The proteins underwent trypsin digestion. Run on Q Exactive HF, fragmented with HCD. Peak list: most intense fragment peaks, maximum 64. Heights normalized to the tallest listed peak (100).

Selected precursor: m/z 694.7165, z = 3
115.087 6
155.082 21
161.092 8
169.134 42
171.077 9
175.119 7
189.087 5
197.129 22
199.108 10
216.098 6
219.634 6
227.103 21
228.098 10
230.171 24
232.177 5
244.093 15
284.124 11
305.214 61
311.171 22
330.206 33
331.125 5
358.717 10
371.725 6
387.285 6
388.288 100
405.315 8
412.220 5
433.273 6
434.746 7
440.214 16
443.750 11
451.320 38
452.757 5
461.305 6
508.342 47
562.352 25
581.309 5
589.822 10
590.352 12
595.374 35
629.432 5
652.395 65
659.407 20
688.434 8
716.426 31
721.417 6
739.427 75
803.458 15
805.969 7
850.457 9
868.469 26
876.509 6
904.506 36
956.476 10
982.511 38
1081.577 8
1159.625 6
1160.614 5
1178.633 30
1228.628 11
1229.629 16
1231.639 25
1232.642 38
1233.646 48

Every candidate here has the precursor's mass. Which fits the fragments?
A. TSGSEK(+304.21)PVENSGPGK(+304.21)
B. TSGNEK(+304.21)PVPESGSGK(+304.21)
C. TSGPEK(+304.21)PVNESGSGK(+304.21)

TSGPEK(+304.21)PVNESGSGK(+304.21), candidate C. Ion matches (b and y): 3 for A, 8 for B and 14 for C.

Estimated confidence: 99%
Matched peaks: y5+ at 739.427, y4+ at 652.395, cleaved tag at 305.214, y2+ at 508.342, y1+ at 451.320, y7+ at 982.511, b6+ at 904.506, y3+ at 595.374, GPEK(+304.21) internal at 716.426, y9+ at 1178.633, y6+ at 868.469, PVN internal at 311.171, PEK(+304.21) internal at 659.407, PVNE internal at 440.214, GPE internal at 284.124, b6-H2O++ at 443.750, b3-H2O+ at 228.098, y9++ at 589.822, y6-H2O+ at 850.457, b2-H2O+ at 171.077, y8+ at 1081.577, a2+ at 161.092, y10++ at 805.969, y5-H2O+ at 721.417, a6+ at 876.509, b6++ at 452.757, b2+ at 189.087, K(+304.21)PV internal at 629.432, NES internal at 331.125, y9-H2O+ at 1160.614, y9-NH3++ at 581.309